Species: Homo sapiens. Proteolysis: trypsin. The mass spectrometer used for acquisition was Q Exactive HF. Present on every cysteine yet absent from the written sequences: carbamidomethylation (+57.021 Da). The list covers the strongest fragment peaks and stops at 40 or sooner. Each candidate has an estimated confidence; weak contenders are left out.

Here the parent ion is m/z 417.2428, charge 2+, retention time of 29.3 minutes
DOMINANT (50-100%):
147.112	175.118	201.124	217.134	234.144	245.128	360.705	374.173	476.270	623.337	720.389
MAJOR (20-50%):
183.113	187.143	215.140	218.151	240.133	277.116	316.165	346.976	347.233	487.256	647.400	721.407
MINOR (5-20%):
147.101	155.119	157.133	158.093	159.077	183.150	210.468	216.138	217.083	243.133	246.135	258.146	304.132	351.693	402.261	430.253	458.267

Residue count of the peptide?
7 residues long.

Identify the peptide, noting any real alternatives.
IPFEISK
Confidence: 99%
Not ruled out: none in contention

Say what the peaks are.
147.112  y1
183.150  a2
216.138  y2-H2O
234.144  y2
347.233  y3
351.693  y6-H2O++
360.705  y6++
374.173  int. PFE
458.267  y4-H2O
476.270  y4
487.256  b4
623.337  y5
720.389  y6